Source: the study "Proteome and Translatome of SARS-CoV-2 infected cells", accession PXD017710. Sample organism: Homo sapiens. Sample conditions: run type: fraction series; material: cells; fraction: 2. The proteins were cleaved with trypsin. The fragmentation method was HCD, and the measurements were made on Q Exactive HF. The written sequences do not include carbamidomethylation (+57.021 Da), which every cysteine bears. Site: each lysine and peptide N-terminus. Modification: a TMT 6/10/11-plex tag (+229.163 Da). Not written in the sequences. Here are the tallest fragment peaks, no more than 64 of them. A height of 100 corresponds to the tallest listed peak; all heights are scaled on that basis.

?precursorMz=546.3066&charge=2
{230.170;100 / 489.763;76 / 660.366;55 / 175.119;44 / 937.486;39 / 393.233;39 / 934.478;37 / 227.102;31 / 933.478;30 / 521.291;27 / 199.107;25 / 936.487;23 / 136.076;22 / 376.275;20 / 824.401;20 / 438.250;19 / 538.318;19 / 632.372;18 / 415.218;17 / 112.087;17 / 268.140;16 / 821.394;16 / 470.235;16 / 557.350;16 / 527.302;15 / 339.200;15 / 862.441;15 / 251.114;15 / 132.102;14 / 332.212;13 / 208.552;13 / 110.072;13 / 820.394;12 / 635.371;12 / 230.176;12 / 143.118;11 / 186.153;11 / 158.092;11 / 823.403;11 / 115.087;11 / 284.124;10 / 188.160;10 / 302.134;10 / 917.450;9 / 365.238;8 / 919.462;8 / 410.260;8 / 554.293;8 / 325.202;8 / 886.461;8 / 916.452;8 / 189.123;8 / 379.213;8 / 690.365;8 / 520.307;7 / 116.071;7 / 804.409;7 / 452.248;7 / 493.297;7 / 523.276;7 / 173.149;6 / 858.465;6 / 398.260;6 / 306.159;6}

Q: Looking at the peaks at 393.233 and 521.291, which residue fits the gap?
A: Here the gap is 128.058, a match for glutamine (Q) with its residue mass of 128.059.

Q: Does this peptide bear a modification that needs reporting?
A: No, there is none to report.

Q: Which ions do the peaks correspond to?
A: 132.102 y(1) +L | 189.123 y(2) +G | 415.218 y(4) +PE | 393.233 b(1) +Y | 521.291 b(2) +Q | 452.248 b(5)++ +RPE | 554.293 y(5)-NH3 | 660.366 b(3)-NH3 | 379.213 b(4)-NH3++ | 886.461 b(5)-NH3 | 365.238 a(1) | 493.297 a(2) | 284.124 int. PEG | 112.087 imm R-NH3 | 136.076 imm Y | 230.170 whole tag

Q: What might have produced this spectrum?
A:
1. YQRPEGL | 0.90